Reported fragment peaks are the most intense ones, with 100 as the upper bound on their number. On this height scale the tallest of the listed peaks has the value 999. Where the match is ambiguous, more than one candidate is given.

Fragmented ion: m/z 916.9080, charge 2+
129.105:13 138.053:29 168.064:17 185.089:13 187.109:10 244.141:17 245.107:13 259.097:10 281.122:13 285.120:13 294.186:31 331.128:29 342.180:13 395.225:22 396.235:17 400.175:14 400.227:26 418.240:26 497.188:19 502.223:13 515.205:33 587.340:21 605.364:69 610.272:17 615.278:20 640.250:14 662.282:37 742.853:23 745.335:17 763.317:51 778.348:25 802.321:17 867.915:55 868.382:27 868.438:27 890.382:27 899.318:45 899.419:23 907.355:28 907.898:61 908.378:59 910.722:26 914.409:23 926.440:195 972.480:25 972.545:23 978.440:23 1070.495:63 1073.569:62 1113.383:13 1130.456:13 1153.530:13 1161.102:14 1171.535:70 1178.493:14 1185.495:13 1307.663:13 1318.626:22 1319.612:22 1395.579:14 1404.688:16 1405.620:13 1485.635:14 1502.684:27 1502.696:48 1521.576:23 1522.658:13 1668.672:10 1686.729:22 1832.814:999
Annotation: 294.186: y2, 395.225: y3, 605.364: y5, 926.440: y8, 1070.495: y10, 1171.535: y11, 1318.626: y12, 1405.620: y13, 1502.696: y14, 331.128: b4, 515.205: b6, 662.282: b7, 763.317: b8, 1686.729: b17, 1073.569: y11-H3PO4, 1153.530: y11-H2O, 1307.663: y13-H3PO4, 742.853: y14-H2O^2+, 802.321: b9-H2O, 1130.456: b13-H3PO4, 1668.672: b17-H2O, 867.915: parent-H3PO4^2+, 907.898: parent-H2O^2+, 908.378: parent-NH3^2+, 1832.814: parent
Peptide call: GADSPSFTGSPGS(ph)PLTFK
Probability: 0.98
Modifications: phosphorylation on S13
Theoretical neutral mass: 1831.8030 Da
Precursor mass error: -0.8 ppm
Cleavages seen: 10 of 17
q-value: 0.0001
Order not shown by the fragments: G1-S4, G9-S10, P11-S13, P14-L15

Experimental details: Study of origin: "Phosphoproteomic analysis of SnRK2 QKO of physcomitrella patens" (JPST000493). Recorded for this sample: organism: Physcomitrella patens. Proteins were cut into peptides with trypsin. Which instrument? TripleTOF 5600.